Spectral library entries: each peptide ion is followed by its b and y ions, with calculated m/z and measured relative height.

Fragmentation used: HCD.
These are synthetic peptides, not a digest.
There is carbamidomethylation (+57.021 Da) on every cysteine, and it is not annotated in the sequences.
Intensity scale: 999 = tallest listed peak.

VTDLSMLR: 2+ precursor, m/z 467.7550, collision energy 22
175.119 27 y1
201.123 452 b2
288.203 27 y2
316.150 156 b3
367.697 9 y6 2+
418.221 83 y7 2+
419.243 67 y3
429.234 45 b4
506.276 343 y4
516.266 11 b5
619.360 188 y5
647.307 4 b6
734.387 999 y6
760.391 2 b7
835.434 392 y7

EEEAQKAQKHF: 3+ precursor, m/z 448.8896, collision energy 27
166.086 173 y1
303.145 227 y2
379.719 262 y6 2+
443.748 316 y7 2+
479.267 999 y8 2+
543.788 937 y9 2+
590.291 433 b10 2+
608.309 247 y10 2+

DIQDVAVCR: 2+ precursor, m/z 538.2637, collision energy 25
175.119 56 y1
229.118 375 b2
253.131 6 y4 2+
302.665 15 y5 2+
335.150 280 y2
357.177 181 b3
424.208 510 y7 2+
434.218 366 y3
472.204 308 b4
480.750 33 y8 2+
505.255 999 y4
571.272 129 b5
604.324 407 y5
642.309 74 b6
719.350 938 y6
741.378 22 b7
847.409 788 y7

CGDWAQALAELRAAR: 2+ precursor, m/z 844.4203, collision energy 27
175.119 136 y1
317.193 19 y3
333.086 67 b3
519.166 20 b4
586.378 58 y5
590.203 29 b5
678.381 999 y12 2+
718.261 34 b6
735.894 53 y13 2+
789.298 33 b7
899.542 23 y8
902.383 24 b8
970.579 23 y9
1102.462 31 b10
1513.722 38 b14